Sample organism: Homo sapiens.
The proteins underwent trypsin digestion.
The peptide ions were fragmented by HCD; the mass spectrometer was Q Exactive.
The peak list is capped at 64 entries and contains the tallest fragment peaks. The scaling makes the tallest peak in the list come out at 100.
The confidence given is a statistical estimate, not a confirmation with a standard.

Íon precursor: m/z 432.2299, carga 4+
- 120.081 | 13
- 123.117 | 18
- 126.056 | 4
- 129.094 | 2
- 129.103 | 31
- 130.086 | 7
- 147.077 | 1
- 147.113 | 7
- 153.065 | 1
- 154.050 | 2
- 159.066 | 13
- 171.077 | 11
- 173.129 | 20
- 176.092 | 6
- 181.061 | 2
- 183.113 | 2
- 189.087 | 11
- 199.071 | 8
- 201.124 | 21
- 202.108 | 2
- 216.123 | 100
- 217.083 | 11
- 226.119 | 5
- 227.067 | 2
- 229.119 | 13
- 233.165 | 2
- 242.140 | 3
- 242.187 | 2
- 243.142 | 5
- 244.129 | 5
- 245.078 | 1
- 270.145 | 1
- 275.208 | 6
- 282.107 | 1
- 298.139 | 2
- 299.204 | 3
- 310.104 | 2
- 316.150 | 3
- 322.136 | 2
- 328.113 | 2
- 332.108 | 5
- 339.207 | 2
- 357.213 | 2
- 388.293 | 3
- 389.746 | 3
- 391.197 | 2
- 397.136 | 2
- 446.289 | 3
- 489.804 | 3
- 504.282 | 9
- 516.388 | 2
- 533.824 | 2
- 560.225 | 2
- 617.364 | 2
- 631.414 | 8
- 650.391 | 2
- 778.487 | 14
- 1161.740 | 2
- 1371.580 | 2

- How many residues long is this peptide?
  Residues: 15.

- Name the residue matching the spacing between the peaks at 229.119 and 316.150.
  Subtraction gives 87.031, which matches the residue mass of serine (S) (87.032).

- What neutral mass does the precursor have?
  1724.890 Da, the result of (m/z minus 1.00728) times 4.

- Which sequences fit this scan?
  VESEDTSSLFDKLKK (99%)

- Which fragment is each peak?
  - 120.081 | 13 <F immonium>
- 123.117 | 18 <?>
- 126.056 | 4 <?>
- 129.094 | 2 <?>
- 129.103 | 31 <y1-H2O>
- 130.086 | 7 <y1-NH3>
- 147.077 | 1 <?>
- 147.113 | 7 <y1>
- 153.065 | 1 <?>
- 154.050 | 2 <?>
- 159.066 | 13 <?>
- 171.077 | 11 <?>
- 173.129 | 20 <?>
- 176.092 | 6 <?>
- 181.061 | 2 <?>
- 183.113 | 2 <?>
- 189.087 | 11 <?>
- 199.071 | 8 <?>
- 201.124 | 21 <a2>
- 202.108 | 2 <?>
- 216.123 | 100 <?>
- 217.083 | 11 <?>
- 226.119 | 5 <?>
- 227.067 | 2 <?>
- 229.119 | 13 <b2>
- 233.165 | 2 <?>
- 242.140 | 3 <?>
- 242.187 | 2 <?>
- 243.142 | 5 <?>
- 244.129 | 5 <?>
- 245.078 | 1 <?>
- 270.145 | 1 <?>
- 275.208 | 6 <y2>
- 282.107 | 1 <?>
- 298.139 | 2 <b3-H2O>
- 299.204 | 3 <?>
- 310.104 | 2 <?>
- 316.150 | 3 <b3>
- 322.136 | 2 <?>
- 328.113 | 2 <?>
- 332.108 | 5 <internal-SED>
- 339.207 | 2 <?>
- 357.213 | 2 <internal-DKL>
- 388.293 | 3 <y3>
- 389.746 | 3 <y6 2+>
- 391.197 | 2 <internal-FDK>
- 397.136 | 2 <?>
- 446.289 | 3 <y7 2+>
- 489.804 | 3 <y8 2+>
- 504.282 | 9 <internal-LFDK>
- 516.388 | 2 <y4>
- 533.824 | 2 <?>
- 560.225 | 2 <b5>
- 617.364 | 2 <?>
- 631.414 | 8 <y5>
- 650.391 | 2 <?>
- 778.487 | 14 <y6>
- 1161.740 | 2 <?>
- 1371.580 | 2 <?>

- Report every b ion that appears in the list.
  b2, b3 and b5.

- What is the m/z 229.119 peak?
  The annotation at m/z 229.119 is b2, which stands for the first 2 residues (VE), charge 1+.